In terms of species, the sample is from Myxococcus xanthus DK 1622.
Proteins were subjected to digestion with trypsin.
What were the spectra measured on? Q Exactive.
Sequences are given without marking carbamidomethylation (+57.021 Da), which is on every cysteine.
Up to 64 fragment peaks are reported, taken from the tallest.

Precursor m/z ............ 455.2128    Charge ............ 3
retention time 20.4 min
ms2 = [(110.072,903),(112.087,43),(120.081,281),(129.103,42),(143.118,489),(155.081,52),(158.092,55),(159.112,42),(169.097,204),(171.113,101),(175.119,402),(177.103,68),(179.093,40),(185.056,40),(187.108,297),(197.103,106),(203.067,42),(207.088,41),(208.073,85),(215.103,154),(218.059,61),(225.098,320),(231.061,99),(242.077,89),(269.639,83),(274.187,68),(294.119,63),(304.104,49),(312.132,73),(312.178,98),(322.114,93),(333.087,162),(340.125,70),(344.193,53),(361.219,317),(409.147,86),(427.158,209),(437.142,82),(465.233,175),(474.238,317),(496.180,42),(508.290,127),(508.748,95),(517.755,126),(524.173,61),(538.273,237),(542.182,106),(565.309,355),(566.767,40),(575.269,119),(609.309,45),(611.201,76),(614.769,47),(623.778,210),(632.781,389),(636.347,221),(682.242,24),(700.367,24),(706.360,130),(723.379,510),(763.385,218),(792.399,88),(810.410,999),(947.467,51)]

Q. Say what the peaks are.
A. 175.12 (y1 +R) | 274.19 (y2 +V) | 361.22 (y3 +S) | 508.29 (y4 +F) | 565.31 (y5 +G) | 636.35 (y6 +A) | 723.38 (y7 +S) | 810.41 (y8 +S) | 947.47 (y9 +H) | 474.24 (y9 2+) | 517.76 (y10 2+ +S) | 575.27 (y11 2+ +D) | 632.78 (y12 2+ +D) | 215.10 (b2 +VD) | 158.09 (y1-NH3) | 344.19 (y3-NH3) | 792.40 (y8-H2O) | 465.23 (y9-H2O 2+) | 508.75 (y10-H2O 2+) | 623.78 (y12-H2O 2+) | 187.11 (a2) | 185.06 (DS-H2O internal) | 197.10 (SH-CO internal) | 203.07 (DS internal) | 207.09 (SH-H2O internal) | 225.10 (SH internal) | 231.06 (DD internal) | 294.12 (SHS-H2O internal) | 312.13 (SHS internal) | 322.11 (DSH-H2O internal) | 340.13 (DSH internal) | 427.16 (DSHS internal) | 110.07 (imm(H)) | 112.09 (imm(R-NH3)) | 120.08 (imm(F))

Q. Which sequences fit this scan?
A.
#1 VDDSHSSAGFSVR [99%]

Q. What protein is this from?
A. YceI-like family protein (MXAN_5877, Q1D009), residues 26 to 38.

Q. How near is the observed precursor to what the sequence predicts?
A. Theoretical m/z 455.2127; mass error +0.1 ppm.